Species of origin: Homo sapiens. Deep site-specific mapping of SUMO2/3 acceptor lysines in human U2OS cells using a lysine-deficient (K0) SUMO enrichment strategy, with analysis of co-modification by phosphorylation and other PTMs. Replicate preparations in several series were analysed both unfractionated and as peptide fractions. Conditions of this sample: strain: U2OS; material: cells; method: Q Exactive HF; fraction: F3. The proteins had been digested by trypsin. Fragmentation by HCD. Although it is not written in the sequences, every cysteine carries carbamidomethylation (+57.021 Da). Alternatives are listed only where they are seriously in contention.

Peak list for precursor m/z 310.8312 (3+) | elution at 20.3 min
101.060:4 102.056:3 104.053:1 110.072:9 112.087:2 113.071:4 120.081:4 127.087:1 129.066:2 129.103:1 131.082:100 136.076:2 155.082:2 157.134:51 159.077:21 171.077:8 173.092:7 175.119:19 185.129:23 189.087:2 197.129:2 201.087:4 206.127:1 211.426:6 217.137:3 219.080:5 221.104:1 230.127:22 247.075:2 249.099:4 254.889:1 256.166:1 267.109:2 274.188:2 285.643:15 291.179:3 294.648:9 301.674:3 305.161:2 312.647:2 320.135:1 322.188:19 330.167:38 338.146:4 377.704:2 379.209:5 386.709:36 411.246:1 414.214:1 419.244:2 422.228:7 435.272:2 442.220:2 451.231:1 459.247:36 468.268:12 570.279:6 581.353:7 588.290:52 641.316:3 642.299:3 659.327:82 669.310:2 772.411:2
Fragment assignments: Imm-E (102.056) | Imm-H (110.072) | Imm-R-NH3 (112.087) | Imm-F (120.081) | a2 (131.082) | int AL-CO (157.134) | b2 (159.077) | int AE-CO (173.092) | y1 (175.119) | int AL (185.129) | int AE (201.087) | y3²⁺ (230.127) | int EH-H2O (249.099) | int ALA (256.166) | int EH (267.109) | y4-H2O²⁺ (285.643) | y4²⁺ (294.648) | int AEH-H2O (320.135) | y2 (322.188) | y5²⁺ (330.167) | int AEH (338.146) | y6-H2O²⁺ (377.704) | y6²⁺ (386.709) | y7²⁺ (422.228) | y3-NH3 (442.220) | int LAEH (451.231) | y3 (459.247) | y4-H2O (570.279) | y4 (588.290) | y5-H2O (641.316) | y5-NH3 (642.299) | y5 (659.327) | y6 (772.411)
Candidates:
1) SALAEHFR (confidence 0.99)
Formula: C41H63N13O12
Precursor mass error: -0.2 ppm
Backbone bonds with an ion: 7 of 7
Protein: Zinc finger protein 334 (ZNF334, Q9HCZ1)
Location: 334-341
Taxon: Homo sapiens
Neutral mass: 929.472 Da
Stretches of unproven order: none